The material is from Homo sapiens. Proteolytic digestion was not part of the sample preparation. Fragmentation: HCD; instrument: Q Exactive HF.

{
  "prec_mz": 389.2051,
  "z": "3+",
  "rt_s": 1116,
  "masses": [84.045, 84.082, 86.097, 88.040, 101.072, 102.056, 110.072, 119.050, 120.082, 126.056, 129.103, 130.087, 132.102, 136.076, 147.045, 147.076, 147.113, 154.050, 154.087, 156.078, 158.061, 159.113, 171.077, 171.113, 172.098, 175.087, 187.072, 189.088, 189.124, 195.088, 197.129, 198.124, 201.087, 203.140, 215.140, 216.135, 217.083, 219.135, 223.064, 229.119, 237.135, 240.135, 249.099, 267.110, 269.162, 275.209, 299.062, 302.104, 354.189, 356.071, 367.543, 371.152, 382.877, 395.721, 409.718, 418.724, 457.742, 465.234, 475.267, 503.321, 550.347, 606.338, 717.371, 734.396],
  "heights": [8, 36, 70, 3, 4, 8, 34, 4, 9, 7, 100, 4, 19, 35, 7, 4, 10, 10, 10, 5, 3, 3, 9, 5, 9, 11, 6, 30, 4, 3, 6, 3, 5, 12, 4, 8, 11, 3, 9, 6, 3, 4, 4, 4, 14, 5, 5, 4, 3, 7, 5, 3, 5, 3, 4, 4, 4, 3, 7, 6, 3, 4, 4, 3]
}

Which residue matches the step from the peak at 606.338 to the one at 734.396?
The residue matching the gap of 128.058 is glutamine (Q), residue mass 128.059.

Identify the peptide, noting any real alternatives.
SESKQTHVHL
Assignment confidence: very high, 99%

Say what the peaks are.
E-H2O immonium: 84.045
K-NH3 immonium: 84.082
L/I immonium: 86.097
Q immonium: 101.072
E immonium: 102.056
H immonium: 110.072
y1+: 132.102
a2+: 189.088
b2+: 217.083
y2+: 269.162
y8++: 475.267
y5+: 606.338
y6-NH3+: 717.371
y6+: 734.396

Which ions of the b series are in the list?
b2.

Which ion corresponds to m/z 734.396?
What appears at m/z 734.396 is y6+, namely the last 6 residues (QTHVHL), charge 1+.

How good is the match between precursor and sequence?
+4.1 ppm, based on a calculated m/z of 389.2035.

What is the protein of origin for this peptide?
Kelch repeat and BTB domain-containing protein 2 (KBTBD2, Q8IY47), residues 65 to 74.